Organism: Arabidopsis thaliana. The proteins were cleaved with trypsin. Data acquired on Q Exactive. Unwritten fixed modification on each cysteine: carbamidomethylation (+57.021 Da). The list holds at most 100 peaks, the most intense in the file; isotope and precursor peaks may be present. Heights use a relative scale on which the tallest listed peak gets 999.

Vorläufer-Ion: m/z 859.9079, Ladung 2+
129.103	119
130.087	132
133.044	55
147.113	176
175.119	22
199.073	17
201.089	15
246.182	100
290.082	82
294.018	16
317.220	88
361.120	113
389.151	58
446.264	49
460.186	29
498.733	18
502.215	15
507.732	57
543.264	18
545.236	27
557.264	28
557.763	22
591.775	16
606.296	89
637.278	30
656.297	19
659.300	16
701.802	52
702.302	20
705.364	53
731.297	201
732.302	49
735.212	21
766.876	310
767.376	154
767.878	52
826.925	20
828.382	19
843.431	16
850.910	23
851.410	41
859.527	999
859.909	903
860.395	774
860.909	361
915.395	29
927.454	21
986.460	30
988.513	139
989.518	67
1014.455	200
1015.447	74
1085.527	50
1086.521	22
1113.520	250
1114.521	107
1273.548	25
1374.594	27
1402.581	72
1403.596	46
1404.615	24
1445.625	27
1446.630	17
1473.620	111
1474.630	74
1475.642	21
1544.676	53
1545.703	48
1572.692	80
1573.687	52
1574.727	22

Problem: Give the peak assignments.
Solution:
y1 +K: 147.113
y2 +V: 246.182
y3 +A: 317.220
y4 +E: 446.264
y5 +C: 606.296
y6 +V: 705.364
y9 +PSV: 988.513
y14 2+: 766.876
b7: 731.297
b9 +PS: 915.395
b10 +V: 1014.455
b10 2+: 507.732
b11 +V: 1113.520
b11 2+: 557.264
b12 +C: 1273.548
b12 2+: 637.278
b13 +E: 1402.581
b13 2+: 701.802
b14 +A: 1473.620
b15 +V: 1572.692
y1-H2O: 129.103
y1-NH3: 130.087
y10-H2O: 1085.527
y10-H2O 2+: 543.264
b10-H2O 2+: 498.733
a10: 986.460
a13: 1374.594
parent-H2O 2+: 850.910
parent 2+: 859.909
int EA: 201.089
int CE: 290.082
int CEA: 361.120
int VCE: 389.151
int VCEA: 460.186
Imm-C(cam): 133.044
b11 2+ 13C: 557.763
b13 2+ 13C: 702.302
b7 13C: 732.302
y14 2+ 13C: 767.376
y14 2+ 13C2: 767.878
parent-H2O 2+ 13C: 851.410
y9 13C: 989.518
y10-H2O 13C: 1086.521
b11 13C: 1114.521
b13 13C: 1403.596
b14 13C: 1474.630
b14 13C2: 1475.642
b15 13C: 1573.687

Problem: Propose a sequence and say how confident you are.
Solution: ADGSERDPSVVCEAVK
Confidence in the match: confident, 99%
Other contenders: nothing close

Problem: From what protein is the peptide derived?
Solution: Cysteine synthase, mitochondrial (OASC, Q43725), residues 88 to 103 (not unique: other genes encoding it, 2).

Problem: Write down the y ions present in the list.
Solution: y1, y2, y3, y4, y5, y6, y9 and y14.

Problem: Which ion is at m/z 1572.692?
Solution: Peak at m/z 1572.692, assigned b15: the first 15 residues (ADGSERDPSVVCEAV), charge 1+.